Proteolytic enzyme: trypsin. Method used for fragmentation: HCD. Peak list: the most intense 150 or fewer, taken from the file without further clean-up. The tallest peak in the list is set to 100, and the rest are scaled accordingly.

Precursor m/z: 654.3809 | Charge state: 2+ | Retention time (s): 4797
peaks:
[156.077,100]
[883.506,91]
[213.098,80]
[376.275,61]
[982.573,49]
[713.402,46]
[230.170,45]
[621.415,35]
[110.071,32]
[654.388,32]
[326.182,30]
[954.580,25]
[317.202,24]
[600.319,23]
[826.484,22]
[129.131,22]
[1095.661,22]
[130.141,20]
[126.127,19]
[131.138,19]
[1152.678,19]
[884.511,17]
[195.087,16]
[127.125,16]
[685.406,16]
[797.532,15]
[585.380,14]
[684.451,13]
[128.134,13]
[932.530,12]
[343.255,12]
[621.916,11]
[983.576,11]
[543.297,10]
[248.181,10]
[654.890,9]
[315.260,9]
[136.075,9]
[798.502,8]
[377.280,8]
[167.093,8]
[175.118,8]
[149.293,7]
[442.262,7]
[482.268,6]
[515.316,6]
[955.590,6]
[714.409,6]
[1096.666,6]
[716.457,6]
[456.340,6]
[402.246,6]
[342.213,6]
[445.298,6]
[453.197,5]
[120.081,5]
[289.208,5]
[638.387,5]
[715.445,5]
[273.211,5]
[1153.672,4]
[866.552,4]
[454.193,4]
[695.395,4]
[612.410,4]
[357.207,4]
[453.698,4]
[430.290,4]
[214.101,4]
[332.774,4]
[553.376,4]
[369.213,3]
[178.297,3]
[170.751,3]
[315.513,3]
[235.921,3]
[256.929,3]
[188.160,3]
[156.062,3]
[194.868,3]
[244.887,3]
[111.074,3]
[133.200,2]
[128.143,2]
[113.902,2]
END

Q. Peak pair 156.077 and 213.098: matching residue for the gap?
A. Delta = 57.021; match: glycine (G) (residue mass 57.021).

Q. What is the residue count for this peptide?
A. 11 residues long.

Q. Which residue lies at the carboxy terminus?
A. Histidine (H).

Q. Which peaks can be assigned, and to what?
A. 156.077 [y1 +H] | 213.098 [y2 +G] | 326.182 [y3 +L] | 482.268 [y5 +GV] | 317.202 [b1 +(tmt)-S] | 543.297 [b3 +PE] | 600.319 [b4 +G] | 713.402 [b5 +L] | 826.484 [b6 +L] | 883.506 [b7 +G] | 982.573 [b8 +V] | 1095.661 [b9 +L] | 1152.678 [b10 +G] | 195.087 [y2-18] | 695.395 [b5-18] | 289.208 [a1] | 685.406 [a5] | 954.580 [a8] | 110.071 [H immonium] | 230.170 [intact tag] | 126.127 [reporter] | 127.125 [reporter] | 128.134 [reporter] | 128.143 [reporter] | 129.131 [reporter] | 130.141 [reporter] | 131.138 [reporter] | 111.074 [H immonium 13C] | 214.101 [y2 13C] | 714.409 [b5 13C] | 884.511 [b7 13C] | 955.590 [a8 13C] | 983.576 [b8 13C] | 1096.666 [b9 13C] | 1153.672 [b10 13C]

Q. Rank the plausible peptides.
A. (tmt)-SPEGLLGVLGH (99%)

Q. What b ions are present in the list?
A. b1, b3, b4, b5, b6, b7, b8, b9 and b10.

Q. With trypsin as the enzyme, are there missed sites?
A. None.

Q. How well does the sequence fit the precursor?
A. The error is +1.9 ppm relative to the theoretical m/z of 654.3797.

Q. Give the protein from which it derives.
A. Mediator of RNA polymerase II transcription subunit 24 (MED24, O75448, Homo sapiens), residues 431 to 441 (shared; other genes: 1).